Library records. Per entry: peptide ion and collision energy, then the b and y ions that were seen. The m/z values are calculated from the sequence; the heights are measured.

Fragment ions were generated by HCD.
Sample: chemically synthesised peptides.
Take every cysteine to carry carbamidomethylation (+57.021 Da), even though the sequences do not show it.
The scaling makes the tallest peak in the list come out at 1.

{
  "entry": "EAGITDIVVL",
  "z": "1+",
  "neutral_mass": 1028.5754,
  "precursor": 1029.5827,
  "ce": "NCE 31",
  "mz_values": [201.087, 231.170, 258.108, 371.193, 472.240, 587.267, 700.351, 799.420, 898.488],
  "intensity_values": [0.05, 0.04, 0.36, 0.33, 0.13, 1.00, 0.68, 0.27, 0.05],
  "ann": ["b2", "y2", "b3", "b4", "b5", "b6", "b7", "b8", "b9"]
}

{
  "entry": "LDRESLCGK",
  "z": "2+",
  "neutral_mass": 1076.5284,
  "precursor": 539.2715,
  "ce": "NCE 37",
  "mz_values": [147.113, 204.134, 229.118, 301.151, 357.693, 364.165, 385.219, 425.216, 477.249, 482.729, 514.262, 564.281, 601.294, 693.324, 714.378, 849.425, 874.409, 931.430, 964.452],
  "intensity_values": [0.51, 1.00, 0.06, 0.03, 0.02, 0.68, 0.17, 0.42, 0.07, 0.09, 0.12, 0.11, 0.65, 0.10, 0.83, 0.04, 0.31, 0.28, 0.09],
  "ann": ["y1", "y2", "b2", "b5^2", "b6^2", "y3", "b3", "y7^2", "y4", "y8^2", "b4", "y5", "b5", "y6", "b6", "y7", "b7", "b8", "y8"]
}

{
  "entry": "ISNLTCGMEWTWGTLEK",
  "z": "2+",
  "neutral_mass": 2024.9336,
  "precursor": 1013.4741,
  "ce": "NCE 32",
  "mz_values": [147.113, 201.123, 276.155, 315.166, 389.239, 428.250, 490.287, 529.298, 547.309, 689.329, 733.388, 749.329, 799.853, 834.436, 856.395, 877.391, 1006.433, 1020.515, 1149.557, 1280.598, 1293.560, 1337.620, 1479.640, 1497.650, 1598.698, 1711.782],
  "intensity_values": [0.16, 0.16, 0.23, 1.00, 0.24, 0.18, 0.25, 0.23, 0.91, 0.06, 0.77, 0.02, 0.03, 0.73, 0.05, 0.05, 0.04, 0.57, 0.40, 0.18, 0.02, 0.62, 0.07, 0.58, 0.54, 0.06],
  "ann": ["y1", "b2", "y2", "b3", "y3", "b4", "y4", "b5", "y5", "b6", "y6", "y12^2", "y13^2", "y7", "y14^2", "b8", "b9", "y8", "y9", "y10", "b11", "y11", "b12", "y12", "y13", "y14"]
}

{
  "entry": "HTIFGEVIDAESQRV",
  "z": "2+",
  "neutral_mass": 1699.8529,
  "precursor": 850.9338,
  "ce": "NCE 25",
  "mz_values": [239.114, 352.198, 489.278, 499.266, 685.330, 689.358, 784.399, 792.394, 804.385, 897.483, 917.469, 1012.510, 1016.537, 1145.580, 1202.601, 1349.670, 1462.754, 1563.801],
  "intensity_values": [1.00, 0.33, 0.17, 0.17, 0.17, 0.33, 0.17, 0.17, 0.25, 0.08, 0.25, 0.25, 0.25, 0.08, 0.42, 0.50, 0.42, 0.08],
  "ann": ["b2", "b3", "y4", "b4", "b6", "y6", "b7", "b14^2", "y7", "b8", "y8", "b9", "y9", "y10", "y11", "y12", "y13", "y14"]
}

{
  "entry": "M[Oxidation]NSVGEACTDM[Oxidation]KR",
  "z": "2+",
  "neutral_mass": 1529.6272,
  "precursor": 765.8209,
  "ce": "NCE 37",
  "mz_values": [175.119, 262.086, 303.214, 349.118, 413.681, 449.199, 450.249, 505.208, 513.721, 542.232, 565.276, 591.766, 635.282, 666.324, 692.303, 826.355, 897.392, 1026.434, 1083.456, 1182.524, 1269.556, 1383.599],
  "intensity_values": [0.25, 1.00, 0.09, 0.42, 0.01, 0.03, 0.17, 0.02, 0.02, 0.08, 0.06, 0.03, 0.03, 0.10, 0.02, 0.16, 0.27, 0.10, 0.52, 0.14, 0.09, 0.01],
  "ann": ["y1", "b2", "y2", "b3", "y6^2", "y7^2", "y3", "b5", "y8^2", "y9^2", "y4", "y10^2", "y11^2", "y5", "y12^2", "y6", "y7", "y8", "y9", "y10", "y11", "y12"]
}

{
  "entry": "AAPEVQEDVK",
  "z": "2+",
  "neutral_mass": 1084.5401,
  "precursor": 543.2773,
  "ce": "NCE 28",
  "mz_values": [143.081, 147.113, 246.181, 472.240, 507.759, 618.309, 717.378, 846.420, 943.473],
  "intensity_values": [0.03, 0.01, 0.08, 1.00, 0.02, 0.02, 0.07, 0.04, 0.08],
  "ann": ["b2", "y1", "y2", "y8^2", "y9^2", "y5", "y6", "y7", "y8"]
}

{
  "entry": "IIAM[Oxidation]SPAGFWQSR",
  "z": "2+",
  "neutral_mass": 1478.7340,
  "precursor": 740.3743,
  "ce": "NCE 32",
  "mz_values": [175.119, 227.175, 262.151, 298.213, 390.210, 426.212, 445.248, 474.738, 518.254, 532.280, 576.289, 591.772, 627.290, 723.357, 780.379, 851.416, 948.469, 1035.501, 1182.536, 1253.573],
  "intensity_values": [0.08, 0.38, 0.11, 0.26, 0.12, 0.02, 0.07, 0.16, 0.07, 0.03, 0.20, 0.01, 0.05, 0.09, 0.22, 0.14, 1.00, 0.62, 0.10, 0.22],
  "ann": ["y1", "b2", "y2", "b3", "y3", "y7^2", "b4", "y8^2", "y9^2", "b5", "y4", "y10^2", "y11^2", "y5", "y6", "y7", "y8", "y9", "y10", "y11"]
}

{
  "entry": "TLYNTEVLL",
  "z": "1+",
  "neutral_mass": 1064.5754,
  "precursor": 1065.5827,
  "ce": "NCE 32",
  "mz_values": [215.139, 245.186, 378.202, 492.245, 593.293, 722.336, 821.404],
  "intensity_values": [1.00, 0.12, 0.43, 0.37, 0.37, 0.29, 0.12],
  "ann": ["b2", "y2", "b3", "b4", "b5", "b6", "b7"]
}